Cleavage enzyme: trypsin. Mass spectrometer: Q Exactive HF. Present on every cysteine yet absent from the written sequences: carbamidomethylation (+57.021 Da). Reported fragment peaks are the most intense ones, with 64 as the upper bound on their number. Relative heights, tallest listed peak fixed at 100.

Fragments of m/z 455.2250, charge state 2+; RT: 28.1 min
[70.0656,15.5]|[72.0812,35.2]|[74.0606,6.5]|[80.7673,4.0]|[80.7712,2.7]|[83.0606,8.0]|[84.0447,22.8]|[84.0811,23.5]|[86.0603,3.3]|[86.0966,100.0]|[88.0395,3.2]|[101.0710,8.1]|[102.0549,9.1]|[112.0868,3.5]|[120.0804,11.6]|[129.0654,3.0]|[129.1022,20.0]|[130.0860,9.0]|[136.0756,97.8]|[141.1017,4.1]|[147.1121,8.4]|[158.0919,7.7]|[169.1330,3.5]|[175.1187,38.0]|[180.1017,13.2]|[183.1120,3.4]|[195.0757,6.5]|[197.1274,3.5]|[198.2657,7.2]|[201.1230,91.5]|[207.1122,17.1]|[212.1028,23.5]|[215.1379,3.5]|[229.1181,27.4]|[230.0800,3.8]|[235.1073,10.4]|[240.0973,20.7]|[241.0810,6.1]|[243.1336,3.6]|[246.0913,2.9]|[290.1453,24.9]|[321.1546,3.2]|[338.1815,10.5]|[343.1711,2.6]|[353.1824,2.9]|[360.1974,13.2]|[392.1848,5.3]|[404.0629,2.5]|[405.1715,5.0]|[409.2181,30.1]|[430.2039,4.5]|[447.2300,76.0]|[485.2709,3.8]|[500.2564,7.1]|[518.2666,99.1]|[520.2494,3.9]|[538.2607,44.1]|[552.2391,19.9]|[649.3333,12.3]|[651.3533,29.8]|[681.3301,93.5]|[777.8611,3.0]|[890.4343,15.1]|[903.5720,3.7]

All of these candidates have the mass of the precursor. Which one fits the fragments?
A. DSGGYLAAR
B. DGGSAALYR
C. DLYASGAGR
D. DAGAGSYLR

C. b and y ions that find a matching peak: 1 for A, 3 for B, 7 for C and 1 for D.

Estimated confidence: high
Labelled peaks: 86.0966 [imm. L/I], 88.0395 [a1], 101.0710 [int. GA-CO], 112.0868 [imm. R-NH3], 129.0654 [int. GA], 136.0756 [imm. Y], 158.0919 [y1-NH3], 175.1187 [y1], 201.1230 [a2], 207.1122 [int. YA-CO], 229.1181 [b2], 235.1073 [int. YA], 343.1711 [y4-NH3], 360.1974 [y4], 392.1848 [b3], 430.2039 [y5-NH3], 447.2300 [y5], 500.2564 [y6-H2O], 518.2666 [y6], 681.3301 [y7]